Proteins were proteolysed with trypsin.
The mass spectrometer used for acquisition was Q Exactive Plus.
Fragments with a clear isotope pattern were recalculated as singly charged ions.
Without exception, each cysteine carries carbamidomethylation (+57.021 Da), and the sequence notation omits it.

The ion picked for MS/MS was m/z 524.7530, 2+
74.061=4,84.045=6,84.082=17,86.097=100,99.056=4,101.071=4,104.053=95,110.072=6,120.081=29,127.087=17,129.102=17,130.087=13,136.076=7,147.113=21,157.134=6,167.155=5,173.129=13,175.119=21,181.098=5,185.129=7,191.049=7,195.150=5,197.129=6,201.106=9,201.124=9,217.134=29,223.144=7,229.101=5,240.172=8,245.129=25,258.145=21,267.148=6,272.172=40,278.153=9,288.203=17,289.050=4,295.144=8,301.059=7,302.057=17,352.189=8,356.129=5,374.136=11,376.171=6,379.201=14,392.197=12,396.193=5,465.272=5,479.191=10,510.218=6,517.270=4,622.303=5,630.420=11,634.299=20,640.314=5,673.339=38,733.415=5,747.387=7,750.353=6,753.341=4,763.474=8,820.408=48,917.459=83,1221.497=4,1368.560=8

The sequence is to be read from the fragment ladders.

Given a precursor m/z of 524.7530 and a charge of 2+, the neutral mass equals 1047.491 Da.

With water plus a proton (19.018) as the starting point, the y ladder from the C-terminus reads:
y1 147.113: +128.095 = K
y2 278.153: +131.040 = M
y3 379.201: +101.048 = T
y5 673.339: +294.138 = perhaps F + F
y6 820.408: +147.069 = F
y7 917.459: +97.051 = P
The whole peptide (MH+) lies 131.04 above the last y ion, matching M

Reading the b ions from the N-terminus, with a proton (1.007) as the start:
b2 229.101: +228.094 = maybe D + L/I, or E + V, or M + P, or N + N; order not shown
b3 376.171: +147.070 = F

Together the steps give MPF{294.138}TMK, with each open stretch written as its mass.

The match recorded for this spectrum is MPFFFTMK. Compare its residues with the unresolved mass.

The gap of 294.138 is FF, calculated 294.137.
Whole peptide: calculated 1047.492 Da, measured 1047.491.

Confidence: secure
Peak annotations:
* 74.06 = imm(T)
* 84.08 = imm(K-NH3)
* 104.05 = imm(M)
* 120.08 = imm(F)
* 129.10 = y1-H2O
* 130.09 = y1-NH3
* 147.11 = y1
* 201.11 = a2
* 229.10 = b2
* 278.15 = y2
* 376.17 = b3
* 379.20 = y3
* 392.20 = int(PFF)
* 396.19 = int(FFT)
* 640.31 = int(PFFFT)
* 673.34 = y5
* 753.34 = b6-H2O
* 820.41 = y6
* 917.46 = y7